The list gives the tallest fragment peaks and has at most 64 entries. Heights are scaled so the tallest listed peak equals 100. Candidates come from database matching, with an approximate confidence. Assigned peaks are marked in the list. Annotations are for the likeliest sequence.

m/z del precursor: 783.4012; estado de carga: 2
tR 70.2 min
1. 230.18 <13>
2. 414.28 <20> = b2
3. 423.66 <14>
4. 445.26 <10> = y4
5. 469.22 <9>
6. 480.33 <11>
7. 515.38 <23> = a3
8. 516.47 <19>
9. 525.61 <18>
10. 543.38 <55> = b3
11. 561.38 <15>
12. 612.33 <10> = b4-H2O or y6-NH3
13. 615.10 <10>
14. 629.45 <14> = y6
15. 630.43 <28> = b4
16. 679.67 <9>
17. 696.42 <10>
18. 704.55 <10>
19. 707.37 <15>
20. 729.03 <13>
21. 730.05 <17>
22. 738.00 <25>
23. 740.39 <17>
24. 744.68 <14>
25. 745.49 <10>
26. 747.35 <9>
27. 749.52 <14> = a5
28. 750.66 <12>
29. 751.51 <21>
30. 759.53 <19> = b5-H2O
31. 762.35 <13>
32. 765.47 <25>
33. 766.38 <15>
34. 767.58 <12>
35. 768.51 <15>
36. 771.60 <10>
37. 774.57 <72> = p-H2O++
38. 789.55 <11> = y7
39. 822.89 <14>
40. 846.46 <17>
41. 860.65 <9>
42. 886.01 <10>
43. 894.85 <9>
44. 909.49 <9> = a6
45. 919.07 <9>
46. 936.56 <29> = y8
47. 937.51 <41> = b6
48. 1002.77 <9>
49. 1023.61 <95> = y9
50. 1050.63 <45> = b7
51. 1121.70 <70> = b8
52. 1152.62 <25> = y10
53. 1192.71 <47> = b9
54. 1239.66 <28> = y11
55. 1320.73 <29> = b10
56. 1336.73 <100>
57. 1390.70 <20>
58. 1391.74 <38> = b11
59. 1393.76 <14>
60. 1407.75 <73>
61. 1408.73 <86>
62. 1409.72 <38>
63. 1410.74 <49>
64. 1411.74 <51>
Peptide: [TMT6plex]-PSESFC[Carbamidomethyl]LAAQAR
Confidence: confident, 99%
Lower-ranked matches: -
Molecular formula: C64[13C]4H109N18[15N]O21S | Error: +0.5 ppm | Backbone bonds with an ion: 11 of 11 | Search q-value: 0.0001 | From protein: E3 ubiquitin-protein ligase HERC2 (HERC2, O95714) | Location: 2-13 | Protein's organism: Homo sapiens | Measured neutral mass: 1564.788 Da | Residues the ladder does not order: none

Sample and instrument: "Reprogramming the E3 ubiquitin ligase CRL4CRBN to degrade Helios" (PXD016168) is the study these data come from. The material is from Homo sapiens. Experimental condition: run type: fraction series; strain: Jurkat; material: cells; health: T-cell acute lymphoblastic leukemia cell line; time: 4 hours; tmt channels: vehicle (DMSO) x3, ALV1 1 µM, ALV2 1 µM; fraction: 12. Proteolysis: trypsin. How were the spectra acquired? On Orbitrap Fusion Lumos, using CID. The fragment scans are low resolution (about ±0.5 m/z).